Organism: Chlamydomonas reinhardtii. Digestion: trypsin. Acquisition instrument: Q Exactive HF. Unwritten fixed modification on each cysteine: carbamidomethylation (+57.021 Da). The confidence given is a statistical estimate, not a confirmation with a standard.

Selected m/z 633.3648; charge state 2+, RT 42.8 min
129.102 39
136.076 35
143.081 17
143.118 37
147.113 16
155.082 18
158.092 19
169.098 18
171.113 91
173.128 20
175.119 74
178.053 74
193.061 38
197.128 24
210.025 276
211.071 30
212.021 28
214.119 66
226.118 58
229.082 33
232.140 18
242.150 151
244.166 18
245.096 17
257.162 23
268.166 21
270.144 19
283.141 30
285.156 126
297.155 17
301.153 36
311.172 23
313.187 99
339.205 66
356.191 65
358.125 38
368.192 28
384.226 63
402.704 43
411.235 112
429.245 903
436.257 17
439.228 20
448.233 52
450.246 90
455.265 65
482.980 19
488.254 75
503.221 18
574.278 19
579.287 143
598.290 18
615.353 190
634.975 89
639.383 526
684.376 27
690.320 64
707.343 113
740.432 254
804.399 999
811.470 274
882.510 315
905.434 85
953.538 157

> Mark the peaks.
129.10 y1-H2O, 143.08 int. AA, 143.12 a2, 147.11 y1, 155.08 int. PG, 171.11 b2, 214.12 int. AAA, 226.12 int. PGA, 242.15 b3, 257.16 y3-H2O, 268.17 int. LPG, 270.14 int. ATP, 283.14 int. PGAG, 285.16 int. AAAA, 313.19 b4, 339.21 int. LPGA, 384.23 b5, 429.25 y5, 436.26 int. PLPGA, 455.27 b6, 639.38 y7, 740.43 y8, 811.47 y9, 882.51 y10, 953.54 y11

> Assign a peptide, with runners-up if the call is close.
{"AVAAAAATPLPGAGK": "near certain"}

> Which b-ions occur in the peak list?
b2, b3, b4, b5 and b6.